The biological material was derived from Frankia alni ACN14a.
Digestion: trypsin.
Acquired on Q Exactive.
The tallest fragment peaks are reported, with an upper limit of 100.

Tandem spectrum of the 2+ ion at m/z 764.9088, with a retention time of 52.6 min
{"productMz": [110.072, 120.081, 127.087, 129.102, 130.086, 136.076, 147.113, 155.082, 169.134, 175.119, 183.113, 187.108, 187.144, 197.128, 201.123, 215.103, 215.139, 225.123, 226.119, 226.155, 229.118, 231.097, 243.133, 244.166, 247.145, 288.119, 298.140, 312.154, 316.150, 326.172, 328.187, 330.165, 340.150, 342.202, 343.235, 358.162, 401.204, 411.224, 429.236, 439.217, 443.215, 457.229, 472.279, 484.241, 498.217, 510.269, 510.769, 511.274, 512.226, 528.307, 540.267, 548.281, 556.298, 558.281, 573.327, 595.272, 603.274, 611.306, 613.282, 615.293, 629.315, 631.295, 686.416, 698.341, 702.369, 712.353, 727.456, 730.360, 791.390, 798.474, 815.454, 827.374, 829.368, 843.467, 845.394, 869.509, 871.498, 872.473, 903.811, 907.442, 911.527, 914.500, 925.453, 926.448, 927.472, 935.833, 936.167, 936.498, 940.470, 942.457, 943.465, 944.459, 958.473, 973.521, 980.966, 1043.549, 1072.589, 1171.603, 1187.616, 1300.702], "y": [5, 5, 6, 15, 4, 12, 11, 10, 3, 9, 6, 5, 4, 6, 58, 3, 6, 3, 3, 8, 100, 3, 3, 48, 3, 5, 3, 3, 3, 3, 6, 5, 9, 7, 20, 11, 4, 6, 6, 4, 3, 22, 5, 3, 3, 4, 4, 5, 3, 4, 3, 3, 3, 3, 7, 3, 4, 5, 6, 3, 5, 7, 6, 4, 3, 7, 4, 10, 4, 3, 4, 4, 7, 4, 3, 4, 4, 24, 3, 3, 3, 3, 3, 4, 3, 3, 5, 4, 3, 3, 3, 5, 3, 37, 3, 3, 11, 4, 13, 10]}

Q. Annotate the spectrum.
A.
m/z 147.113: y(1)
m/z 244.166: y(2)
m/z 343.235: y(3)
m/z 472.279: y(4)
m/z 573.327: y(5)
m/z 815.454: y(7)
m/z 872.473: y(8)
m/z 973.521: y(9)
m/z 1072.589: y(10)
m/z 1187.616: y(11)
m/z 1300.702: y(12)
m/z 229.118: b(2)
m/z 342.202: b(3)
m/z 457.229: b(4)
m/z 556.298: b(5)
m/z 129.102: y(1)-H2O
m/z 130.086: y(1)-NH3
m/z 226.155: y(2)-H2O
m/z 439.217: b(4)-H2O
m/z 201.123: a(2)
m/z 429.236: a(4)
m/z 528.307: a(5)
m/z 169.134: VP-CO internal
m/z 187.108: DV-CO internal
m/z 187.144: LT-CO internal
m/z 197.128: VP internal
m/z 215.103: DV internal
m/z 215.139: LT internal
m/z 225.123: EL-H2O internal
m/z 231.097: TE internal
m/z 243.133: EL internal
m/z 288.119: TGE internal
m/z 298.140: DVT-H2O internal
m/z 312.154: TEV-H2O internal
m/z 316.150: DVT internal
m/z 326.172: EVP internal
m/z 328.187: LDV internal
m/z 330.165: TEV internal
m/z 340.150: ELD-H2O internal
m/z 358.162: ELD internal
m/z 401.204: TGEL internal

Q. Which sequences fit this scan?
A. VELDVTGELTEVPK (confidence 0.99)

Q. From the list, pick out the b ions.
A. b2, b3, b4 and b5.

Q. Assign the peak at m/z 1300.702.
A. The m/z 1300.702 peak is y(12), meaning the last 12 residues (LDVTGELTEVPK), charge 1+.